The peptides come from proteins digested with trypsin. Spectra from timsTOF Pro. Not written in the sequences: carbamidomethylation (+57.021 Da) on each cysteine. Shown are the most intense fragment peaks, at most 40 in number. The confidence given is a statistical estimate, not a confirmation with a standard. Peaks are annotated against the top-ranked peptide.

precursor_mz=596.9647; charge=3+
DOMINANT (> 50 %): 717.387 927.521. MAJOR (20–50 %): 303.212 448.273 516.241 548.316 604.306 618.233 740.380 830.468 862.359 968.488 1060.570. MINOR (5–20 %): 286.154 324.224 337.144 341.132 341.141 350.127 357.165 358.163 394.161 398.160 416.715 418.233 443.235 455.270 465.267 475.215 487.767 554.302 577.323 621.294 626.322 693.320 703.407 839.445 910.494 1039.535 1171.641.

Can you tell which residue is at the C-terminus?
R, arginine.

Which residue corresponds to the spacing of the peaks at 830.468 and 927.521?
Observed 97.053, residue mass 97.053, matched to proline (P).

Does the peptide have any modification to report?
Negative.

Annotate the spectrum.
y8 = 927.521, y6 = 717.387, y2 = 303.212, y5 = 604.306, y7 = 830.468, b7 = 862.359, y4-17 = 516.241, b5 = 618.233, y10 = 1171.641, y8-17 = 910.494, internal PII = 324.224, y10-18^2+ = 577.323

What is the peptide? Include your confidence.
TCCPVPFPIIADDKR
Est. probability: 99%
Other contenders: none found

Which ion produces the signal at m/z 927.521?
m/z 927.521 is due to y8, that is, the last 8 residues (PIIADDKR), charge 1+.

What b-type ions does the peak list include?
b5 and b7.